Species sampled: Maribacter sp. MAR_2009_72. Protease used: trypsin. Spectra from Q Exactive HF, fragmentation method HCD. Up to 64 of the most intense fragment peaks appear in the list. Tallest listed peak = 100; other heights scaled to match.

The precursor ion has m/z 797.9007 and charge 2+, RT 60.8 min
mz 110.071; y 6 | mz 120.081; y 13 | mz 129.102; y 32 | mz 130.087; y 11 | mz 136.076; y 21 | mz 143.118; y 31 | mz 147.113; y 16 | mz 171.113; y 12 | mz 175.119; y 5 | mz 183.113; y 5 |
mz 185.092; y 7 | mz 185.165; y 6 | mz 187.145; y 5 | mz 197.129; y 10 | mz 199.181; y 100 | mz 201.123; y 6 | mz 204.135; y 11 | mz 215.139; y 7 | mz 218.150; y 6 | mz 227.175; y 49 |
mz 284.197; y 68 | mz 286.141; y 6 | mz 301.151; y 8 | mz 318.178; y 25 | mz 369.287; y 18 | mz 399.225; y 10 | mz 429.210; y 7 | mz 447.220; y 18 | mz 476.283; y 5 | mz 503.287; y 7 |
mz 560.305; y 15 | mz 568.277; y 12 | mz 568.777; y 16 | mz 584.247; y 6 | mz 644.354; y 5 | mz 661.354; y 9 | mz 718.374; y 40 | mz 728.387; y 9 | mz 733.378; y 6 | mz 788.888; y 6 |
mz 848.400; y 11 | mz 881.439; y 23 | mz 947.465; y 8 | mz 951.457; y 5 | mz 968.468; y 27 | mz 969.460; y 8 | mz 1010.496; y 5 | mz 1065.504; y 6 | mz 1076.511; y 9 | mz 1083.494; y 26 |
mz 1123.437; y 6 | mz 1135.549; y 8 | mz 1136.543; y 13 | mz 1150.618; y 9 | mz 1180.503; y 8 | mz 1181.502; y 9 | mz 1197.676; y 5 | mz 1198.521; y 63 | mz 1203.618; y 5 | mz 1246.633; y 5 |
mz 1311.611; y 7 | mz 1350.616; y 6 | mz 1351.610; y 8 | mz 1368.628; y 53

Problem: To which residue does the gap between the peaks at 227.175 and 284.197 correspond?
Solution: The distance between the peaks is 57.022, which fits the residue mass of glycine (G), 57.021.

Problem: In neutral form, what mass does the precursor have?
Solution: Computed: 1593.787 Da. Method: (m/z − 1.00728) × 2.

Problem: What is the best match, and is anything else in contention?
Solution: ILGIDDSYGTLENGK - 0.99

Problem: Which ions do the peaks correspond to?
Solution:
a2+	199.181
b3+	284.197
y11+	1198.521
y13+	1368.628
b2+	227.175
y7+	718.374
y1-H2O+	129.102
int(LG-CO)	143.118
y9+	968.468
y10+	1083.494
y3+	318.178
y8+	881.439
immonium Y	136.076
y4+	447.220
y1+	147.113
y5+	560.305
int(LG)	171.113
y2+	204.135
y1-NH3+	130.087
int(LGID)	399.225
int(TL-H2O)	197.129
y6+	661.354
y11-NH3+	1181.502
y11-H2O+	1180.503
y13-NH3+	1351.610
y3-NH3+	301.151
y12+	1311.611
y4-H2O+	429.210
int(TL)	215.139
int(GID)	286.141
y13-H2O+	1350.616
int(TL-CO)	187.145

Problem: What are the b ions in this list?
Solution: b2 and b3.

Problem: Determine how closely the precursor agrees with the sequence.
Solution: Computed m/z 797.9016, giving -1.1 ppm error.